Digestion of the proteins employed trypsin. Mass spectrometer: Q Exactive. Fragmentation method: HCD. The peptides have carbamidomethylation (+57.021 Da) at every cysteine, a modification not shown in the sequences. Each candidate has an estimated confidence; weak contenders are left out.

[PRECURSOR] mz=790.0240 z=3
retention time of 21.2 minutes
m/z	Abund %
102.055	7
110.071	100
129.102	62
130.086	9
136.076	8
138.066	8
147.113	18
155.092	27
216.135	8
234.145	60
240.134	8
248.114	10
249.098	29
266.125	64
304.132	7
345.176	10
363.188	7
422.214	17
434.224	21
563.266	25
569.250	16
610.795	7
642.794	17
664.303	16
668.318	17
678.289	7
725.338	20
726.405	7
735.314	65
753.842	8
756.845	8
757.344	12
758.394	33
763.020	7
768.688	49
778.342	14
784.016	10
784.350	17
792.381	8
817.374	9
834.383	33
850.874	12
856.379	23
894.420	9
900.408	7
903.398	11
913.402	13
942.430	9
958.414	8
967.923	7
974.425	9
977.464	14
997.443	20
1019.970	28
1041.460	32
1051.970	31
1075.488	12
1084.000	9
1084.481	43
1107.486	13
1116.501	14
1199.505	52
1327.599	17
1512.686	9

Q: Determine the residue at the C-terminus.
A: K, that is, lysine.

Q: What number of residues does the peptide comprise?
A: 22 residues in total.

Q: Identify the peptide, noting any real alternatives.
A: HQGVM(ox)VGMGQKDSYVGDEAQ(deam)SK, 99%

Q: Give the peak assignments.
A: 102.055 [immonium E], 110.071 [immonium H], 129.102 [y1-18], 130.086 [y1-17], 136.076 [immonium Y], 147.113 [y1], 216.135 [y2-18], 234.145 [y2], 248.114 [b2-18], 249.098 [b2-17], 266.125 [b2], 304.132 [int GVM(ox)], 345.176 [y3-18], 363.188 [y3], 422.214 [b4], 434.224 [y4], 563.266 [y5], 569.250 [b5], 642.794 [b12^2], 664.303 [y12^2], 668.318 [b6], 678.289 [y6], 725.338 [b7], 735.314 [y7], 756.845 [y14^2], 757.344 [y14^2 isotope], 768.688 [prec-64^3], 784.016 [prec-18^3], 784.350 [prec-17^3], 792.381 [b8-64], 817.374 [b15^2], 834.383 [y8], 850.874 [y16^2], 856.379 [b8], 900.408 [y17^2], 903.398 [b17^2], 913.402 [b9], 967.923 [b18^2], 977.464 [b10-64], 997.443 [y9], 1019.970 [y20-64^2], 1041.460 [b10], 1051.970 [y20^2], 1084.481 [y10], 1107.486 [y21-17^2], 1199.505 [y11], 1327.599 [y12], 1512.686 [y14]